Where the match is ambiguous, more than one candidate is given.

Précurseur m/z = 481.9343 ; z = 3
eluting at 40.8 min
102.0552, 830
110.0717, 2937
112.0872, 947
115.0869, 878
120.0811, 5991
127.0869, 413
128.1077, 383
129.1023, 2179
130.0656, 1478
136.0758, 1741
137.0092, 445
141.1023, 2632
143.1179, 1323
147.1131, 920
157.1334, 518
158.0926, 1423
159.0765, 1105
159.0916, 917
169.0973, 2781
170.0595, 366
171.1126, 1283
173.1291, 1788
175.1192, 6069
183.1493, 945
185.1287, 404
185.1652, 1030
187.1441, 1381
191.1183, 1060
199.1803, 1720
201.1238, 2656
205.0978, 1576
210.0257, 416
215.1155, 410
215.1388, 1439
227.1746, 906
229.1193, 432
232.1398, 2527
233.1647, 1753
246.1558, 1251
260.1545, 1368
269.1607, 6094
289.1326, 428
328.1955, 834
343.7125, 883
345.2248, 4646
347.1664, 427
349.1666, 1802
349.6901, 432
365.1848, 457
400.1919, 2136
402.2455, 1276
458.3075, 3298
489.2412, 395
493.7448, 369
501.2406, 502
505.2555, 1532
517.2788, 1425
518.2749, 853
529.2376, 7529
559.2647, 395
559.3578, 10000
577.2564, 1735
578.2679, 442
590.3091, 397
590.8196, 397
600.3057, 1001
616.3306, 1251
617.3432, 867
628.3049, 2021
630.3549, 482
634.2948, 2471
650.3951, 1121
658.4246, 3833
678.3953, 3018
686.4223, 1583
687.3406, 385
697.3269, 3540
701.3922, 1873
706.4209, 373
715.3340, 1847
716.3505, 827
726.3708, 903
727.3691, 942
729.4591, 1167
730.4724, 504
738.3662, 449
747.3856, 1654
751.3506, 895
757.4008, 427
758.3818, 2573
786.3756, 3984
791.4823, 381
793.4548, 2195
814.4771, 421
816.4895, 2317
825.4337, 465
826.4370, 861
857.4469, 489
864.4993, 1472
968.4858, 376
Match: RAGDEVSAVTLLGR - 99%
Theoretical neutral mass: 1442.7841 Da | Precursor mass error: -2.1 ppm | Cleavages seen: 10 of 13 | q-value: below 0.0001 | Protein match: VWFA domain-containing protein (FRAAL3897, Q0RIX5) | Residues the ladder does not order: R1-D4
Identified fragments: 175.1192 -> y1, 232.1398 -> y2, 345.2248 -> y3, 458.3075 -> y4, 559.3578 -> y5, 658.4246 -> y6, 729.4591 -> y7, 816.4895 -> y8, 400.1919 -> b4, 529.2376 -> b5, 628.3049 -> b6, 715.3340 -> b7, 786.3756 -> b8, 493.7448 -> b10²⁺, 158.0926 -> y1-NH3, 215.1155 -> y2-NH3, 328.1955 -> y3-NH3, 600.3057 -> y12-NH3²⁺, 697.3269 -> b7-H2O, 349.1666 -> b7-H2O²⁺, 968.4858 -> b10-H2O, 501.2406 -> a5, 687.3406 -> a7, 758.3818 -> a8, 102.0552 -> Imm-E, 112.0872 -> Imm-R-NH3

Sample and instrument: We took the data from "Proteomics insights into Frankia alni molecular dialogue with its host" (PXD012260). In terms of species, the sample is from Frankia alni ACN14a. Conditions of this sample: strain: ACN14a. The proteins were cleaved with trypsin. Note that the instrument was Q Exactive.